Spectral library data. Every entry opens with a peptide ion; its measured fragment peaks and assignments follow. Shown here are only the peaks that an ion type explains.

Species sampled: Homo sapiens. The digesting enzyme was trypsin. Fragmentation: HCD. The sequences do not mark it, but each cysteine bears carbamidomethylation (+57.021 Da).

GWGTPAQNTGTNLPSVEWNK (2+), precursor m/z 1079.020
[
859.430/100 (y(7)+)
878.441/83 (y(16)++)
1459.724/41 (y(13)+)
1345.661/36 (y(12)+)
576.278/35 (y(4)+)
447.234/34 (y(3)+)
1755.842/31 (y(16)+)
1244.622/28 (y(11)+)
244.108/17 (b(2)+)
297.155/16 (int. PAQ)
261.156/14 (y(2)+)
1086.571/13 (y(9)+)
869.919/13 (y(16)-NH3++)
972.522/12 (y(8)+)
301.130/9 (b(3)+)
147.113/6 (y(1)+)
169.097/5 (int. PA)
]
Confidence: 99%

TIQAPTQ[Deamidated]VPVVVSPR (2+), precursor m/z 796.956
[
753.465/100 (y(7)+)
1179.679/99 (y(11)+)
187.145/50 (a(2)+)
343.198/34 (b(3)+)
215.140/22 (b(2)+)
852.533/22 (y(8)+)
359.204/21 (y(3)+)
1250.723/20 (y(12)+)
200.104/18 (int. QA)
414.236/15 (b(4)+)
172.109/14 (int. QA-CO)
328.152/13 (int. PTQ[Deamidated])
427.221/12 (int. PTQ[Deamidated]V)
981.575/6 (y(9)+)
458.274/5 (y(4)+)
310.140/5 (int. PTQ[Deamidated]-H2O)
242.151/5 (int. IQ)
199.109/5 (int. PT)
1082.631/5 (y(10)+)
396.224/4 (b(4)-H2O+)
1161.656/4 (y(11)-H2O+)
557.341/4 (y(5)+)
296.196/3 (int. VPV)
175.119/2 (y(1)+)
181.099/2 (int. PT-H2O)
]
Confidence: 99%

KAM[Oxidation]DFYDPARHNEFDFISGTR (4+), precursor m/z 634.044
[
120.081/100 (imm(F))
420.219/58 (y(4)+)
136.076/46 (imm(Y))
175.119/31 (y(1)+)
110.072/26 (imm(H))
680.372/21 (y(6)+)
533.303/20 (y(5)+)
795.394/13 (y(7)+)
102.055/12 (imm(E))
887.354/11 (b(7)+)
158.092/11 (y(1)-NH3+)
705.337/8 (int. PARHNE)
333.187/7 (y(3)+)
823.902/6 (y(14)++)
609.273/6 (b(5)+)
200.139/6 (b(2)+)
157.108/6 (y(1)-H2O+)
112.087/6 (imm(R-NH3))
942.469/5 (y(8)+)
183.112/4 (b(2)-NH3+)
927.394/3 (b(15)++)
618.602/3 (b(15)+++)
]
Confidence: 99%

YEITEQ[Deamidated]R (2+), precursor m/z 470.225
[
136.076/100 (imm(Y))
647.335/96 (y(5)+)
265.118/77 (a(2)+)
534.251/44 (y(4)+)
293.113/41 (b(2)+)
304.161/39 (y(2)+)
175.119/22 (y(1)+)
776.377/21 (y(6)+)
433.203/9 (y(3)+)
758.368/5 (y(6)-H2O+)
629.320/4 (y(5)-H2O+)
]
Confidence: 99%